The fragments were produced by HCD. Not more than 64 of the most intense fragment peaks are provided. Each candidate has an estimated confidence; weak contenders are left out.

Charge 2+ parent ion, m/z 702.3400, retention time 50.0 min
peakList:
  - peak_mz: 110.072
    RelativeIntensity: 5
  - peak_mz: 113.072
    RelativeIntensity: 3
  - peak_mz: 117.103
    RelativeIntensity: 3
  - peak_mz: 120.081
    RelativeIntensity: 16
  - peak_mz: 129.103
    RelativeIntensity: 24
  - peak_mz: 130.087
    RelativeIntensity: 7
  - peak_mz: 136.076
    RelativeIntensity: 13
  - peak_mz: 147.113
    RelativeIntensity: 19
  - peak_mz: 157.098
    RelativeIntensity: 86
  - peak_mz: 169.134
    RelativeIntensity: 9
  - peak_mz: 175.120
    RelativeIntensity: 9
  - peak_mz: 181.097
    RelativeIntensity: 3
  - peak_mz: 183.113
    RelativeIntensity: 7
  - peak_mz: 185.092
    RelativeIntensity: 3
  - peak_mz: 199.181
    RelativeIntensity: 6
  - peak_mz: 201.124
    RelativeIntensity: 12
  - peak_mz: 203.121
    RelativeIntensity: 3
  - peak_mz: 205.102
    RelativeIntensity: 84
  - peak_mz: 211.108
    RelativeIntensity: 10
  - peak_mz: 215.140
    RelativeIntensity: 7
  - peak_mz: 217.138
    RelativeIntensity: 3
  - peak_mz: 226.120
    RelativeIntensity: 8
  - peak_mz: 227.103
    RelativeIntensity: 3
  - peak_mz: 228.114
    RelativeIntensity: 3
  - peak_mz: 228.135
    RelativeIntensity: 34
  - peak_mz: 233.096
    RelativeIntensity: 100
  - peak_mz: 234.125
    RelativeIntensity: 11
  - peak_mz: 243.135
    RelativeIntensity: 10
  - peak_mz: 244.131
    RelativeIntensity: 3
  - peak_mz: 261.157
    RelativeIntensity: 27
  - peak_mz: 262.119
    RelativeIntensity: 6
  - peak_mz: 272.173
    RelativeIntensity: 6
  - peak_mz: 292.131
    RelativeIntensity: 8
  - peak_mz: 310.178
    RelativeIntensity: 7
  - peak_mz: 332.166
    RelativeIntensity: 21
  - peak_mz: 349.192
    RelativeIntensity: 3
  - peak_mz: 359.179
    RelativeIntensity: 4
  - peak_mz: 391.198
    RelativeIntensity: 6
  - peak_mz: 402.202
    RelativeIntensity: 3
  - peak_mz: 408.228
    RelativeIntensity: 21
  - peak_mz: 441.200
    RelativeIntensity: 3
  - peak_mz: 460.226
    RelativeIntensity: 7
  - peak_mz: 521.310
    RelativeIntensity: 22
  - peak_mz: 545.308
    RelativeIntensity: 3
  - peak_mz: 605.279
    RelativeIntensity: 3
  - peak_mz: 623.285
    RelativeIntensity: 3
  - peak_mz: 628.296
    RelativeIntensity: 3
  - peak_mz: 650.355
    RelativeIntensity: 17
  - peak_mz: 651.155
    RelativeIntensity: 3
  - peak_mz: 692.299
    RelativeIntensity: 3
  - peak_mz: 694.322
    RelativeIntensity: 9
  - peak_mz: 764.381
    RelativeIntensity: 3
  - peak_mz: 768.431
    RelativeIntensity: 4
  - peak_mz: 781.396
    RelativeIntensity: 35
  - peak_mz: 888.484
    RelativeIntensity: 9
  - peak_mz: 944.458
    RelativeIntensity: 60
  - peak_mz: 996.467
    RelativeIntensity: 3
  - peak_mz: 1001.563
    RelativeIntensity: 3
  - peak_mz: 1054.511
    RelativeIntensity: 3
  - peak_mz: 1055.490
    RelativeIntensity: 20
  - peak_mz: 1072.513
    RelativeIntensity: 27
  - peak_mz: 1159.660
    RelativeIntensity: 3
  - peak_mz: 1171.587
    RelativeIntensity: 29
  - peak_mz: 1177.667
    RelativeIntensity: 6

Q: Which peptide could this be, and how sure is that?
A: TMVQYMELFNK
Probability: 99%
Close rivals: nothing close

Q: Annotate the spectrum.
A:
ion	m/z
y1	147.113
y2	261.157
y3	408.228
y4	521.310
y5	650.355
y6	781.396
y6++	391.198
y7	944.458
y8	1072.513
y9	1171.587
b2	233.096
b3	332.166
b4	460.226
b5	623.285
b8	996.467
y1-H2O	129.103
y1-NH3	130.087
y2-NH3	244.131
y8-H2O	1054.511
y8-NH3	1055.490
b5-H2O	605.279
a2	205.102
int EL-CO	215.140
int VQ	228.135
int FN-CO	234.125
int EL	243.135
int FN	262.119
int QY	292.131
int MVQ	359.179
Imm-F	120.081
Imm-Y	136.076

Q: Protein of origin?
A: Mediator of RNA polymerase II transcription subunit 20 (MED20, Q9H944), residues 189 to 199.

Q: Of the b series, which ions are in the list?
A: b2, b3, b4, b5 and b8.

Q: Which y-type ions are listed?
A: y1, y2, y3, y4, y5, y6, y7, y8 and y9.